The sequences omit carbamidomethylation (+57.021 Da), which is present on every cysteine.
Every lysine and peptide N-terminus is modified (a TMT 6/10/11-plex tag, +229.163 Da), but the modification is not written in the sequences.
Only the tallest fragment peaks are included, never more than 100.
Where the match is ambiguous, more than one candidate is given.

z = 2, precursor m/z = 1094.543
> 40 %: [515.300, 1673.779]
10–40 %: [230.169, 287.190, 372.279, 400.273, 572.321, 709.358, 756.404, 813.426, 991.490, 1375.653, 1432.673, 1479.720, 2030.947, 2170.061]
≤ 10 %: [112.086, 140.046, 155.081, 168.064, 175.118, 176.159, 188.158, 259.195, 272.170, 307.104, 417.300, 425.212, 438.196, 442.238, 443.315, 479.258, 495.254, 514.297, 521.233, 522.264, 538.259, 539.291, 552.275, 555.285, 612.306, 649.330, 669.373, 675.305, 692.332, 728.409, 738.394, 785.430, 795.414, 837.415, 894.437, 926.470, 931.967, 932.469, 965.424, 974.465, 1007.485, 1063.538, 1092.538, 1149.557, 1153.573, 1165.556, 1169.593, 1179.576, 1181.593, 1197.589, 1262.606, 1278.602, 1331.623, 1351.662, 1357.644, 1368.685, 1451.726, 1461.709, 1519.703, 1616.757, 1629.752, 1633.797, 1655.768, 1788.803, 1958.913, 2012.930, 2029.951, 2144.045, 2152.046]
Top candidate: GLDGPSGP(+15.99)P(+15.99)GTPGQPGP(+15.99)P(+15.99)GPR
Match confidence: 0.65
Alternatives: GLDGPSGP(+15.99)P(+15.99)GTPGQP(+15.99)GPP(+15.99)GPR (prob. 0.05)
What each peak is, taking the likeliest candidate:
b3+: 515.300
y18+: 1673.779
y7+: 709.358
y14+: 1375.653
b7+: 813.426
y10+: 991.490
intact tag: 230.169
b4+: 572.321
y15+: 1432.673
b1+: 287.190
b2+: 400.273
b14+: 1479.720
b6+: 756.404
a2+: 372.279
y17+: 1616.757
y7-NH3+: 692.332
b11+: 1197.589
y19+: 1788.803
a6+: 728.409
y16+: 1519.703
y5+: 555.285
y13+: 1262.606
y5-NH3+: 538.259
b7-H2O+: 795.414
y18-H2O+: 1655.768
a7+: 785.430
a11+: 1169.593
y1+: 175.118
b5+: 669.373
b6-H2O+: 738.394
y2+: 272.170
a14+: 1451.726
b13+: 1351.662
y8+: 837.415
y11+: 1092.538
y12+: 1149.557
y4+: 442.238
a1+: 259.195
b11-H2O+: 1179.576
y6+: 612.306
y9+: 894.437
y10-NH3+: 974.465
y14-H2O+: 1357.644
b8+: 926.470
int PGP(+15.99)P(+15.99)G: 438.196
y4-NH3+: 425.212
b16+: 1633.797
b14-H2O+: 1461.709
imm(R-NH3): 112.086
int GP: 155.081

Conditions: The biological source of the sample is Nematostella vectensis. Sample details: material: decellularized mesoglea (extracellular matrix). Digestion enzyme: trypsin. Source instrument: Q Exactive.